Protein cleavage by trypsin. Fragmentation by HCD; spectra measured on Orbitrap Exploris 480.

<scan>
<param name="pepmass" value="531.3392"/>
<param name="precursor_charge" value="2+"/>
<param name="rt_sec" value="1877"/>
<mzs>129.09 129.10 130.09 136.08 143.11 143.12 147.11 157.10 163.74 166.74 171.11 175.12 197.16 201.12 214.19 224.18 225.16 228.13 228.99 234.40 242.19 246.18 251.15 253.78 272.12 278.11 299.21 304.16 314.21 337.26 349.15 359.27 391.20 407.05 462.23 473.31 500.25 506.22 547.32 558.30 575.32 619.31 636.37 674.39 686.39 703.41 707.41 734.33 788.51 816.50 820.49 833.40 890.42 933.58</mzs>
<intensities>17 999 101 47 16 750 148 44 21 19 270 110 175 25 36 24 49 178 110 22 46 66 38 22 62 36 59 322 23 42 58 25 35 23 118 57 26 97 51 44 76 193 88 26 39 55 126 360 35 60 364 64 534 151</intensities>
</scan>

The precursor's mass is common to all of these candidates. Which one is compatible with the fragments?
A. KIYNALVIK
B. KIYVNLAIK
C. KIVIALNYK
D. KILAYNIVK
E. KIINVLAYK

Option D: KILAYNIVK. How many b and y ions match? 6 for A, 4 for B, 4 for C, 11 for D and 5 for E.

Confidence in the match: high
Annotated peaks:
y1-H2O: 129.10
y1-NH3: 130.09
imm. Y: 136.08
y1: 147.11
a2: 214.19
b2-H2O: 224.18
b2-NH3: 225.16
b2: 242.19
y2: 246.18
b3-H2O: 337.26
int(AYN): 349.15
y3: 359.27
int(YNI): 391.20
int(LAYN): 462.23
y4: 473.31
y5: 636.37
b6-NH3: 686.39
b6: 703.41
y6: 707.41
b7: 816.50
y7: 820.49
y8: 933.58
Further peaks fit a co-eluting peptide: AVGVDLSDER, charge 2, m/z 530.77; its peaks: b2 171.11, y1 175.12, b3 228.13, y2 304.16, y4 506.22, y5 619.31, y6 734.33, y7 833.40, y8 890.42